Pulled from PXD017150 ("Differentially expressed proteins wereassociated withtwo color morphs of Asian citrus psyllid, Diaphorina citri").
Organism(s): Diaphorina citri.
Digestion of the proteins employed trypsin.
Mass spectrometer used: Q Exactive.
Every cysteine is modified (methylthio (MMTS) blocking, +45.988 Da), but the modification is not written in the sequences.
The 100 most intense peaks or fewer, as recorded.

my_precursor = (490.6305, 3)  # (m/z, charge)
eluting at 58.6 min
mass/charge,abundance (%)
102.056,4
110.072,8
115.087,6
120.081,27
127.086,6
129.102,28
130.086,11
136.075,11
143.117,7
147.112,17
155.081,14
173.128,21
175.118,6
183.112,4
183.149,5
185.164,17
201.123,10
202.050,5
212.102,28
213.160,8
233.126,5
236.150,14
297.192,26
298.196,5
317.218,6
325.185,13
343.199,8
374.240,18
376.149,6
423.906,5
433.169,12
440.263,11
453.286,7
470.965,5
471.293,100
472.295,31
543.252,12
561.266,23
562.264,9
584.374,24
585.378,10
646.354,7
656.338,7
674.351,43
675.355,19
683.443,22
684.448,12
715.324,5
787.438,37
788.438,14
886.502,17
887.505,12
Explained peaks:
- internal-GP-CO, 127.09
- y1-H2O, 129.10
- y1-NH3, 130.09
- imm. Y, 136.08
- y1, 147.11
- internal-GP, 155.08
- internal-LV-CO, 185.16
- internal-PGG, 212.10
- internal-LV, 213.16
- y5++, 236.15
- y3, 317.22
- internal-LPGG, 325.19
- y4, 374.24
- internal-PYD, 376.15
- internal-GPYD, 433.17
- y5, 471.29
- y5 isotope, 472.30
- b5-H2O, 543.25
- b5, 561.27
- b5 isotope, 562.26
- y6, 584.37
- y6 isotope, 585.38
- a6, 646.35
- b6-H2O, 656.34
- b6, 674.35
- b6 isotope, 675.36
- y7, 683.44
- y7 isotope, 684.45
- b7, 787.44
- b7 isotope, 788.44
- b8, 886.50
- b8 isotope, 887.51
Putative IDs:
1. KGPYDILVLPGGLK - 99%
PTMs: none | Calculated mass: 1468.8654 Da | Mass error: +2.9 ppm | Bonds covered: 8 of 13 | Protein's organism: Diaphorina citri | Observed mass: 1468.870 Da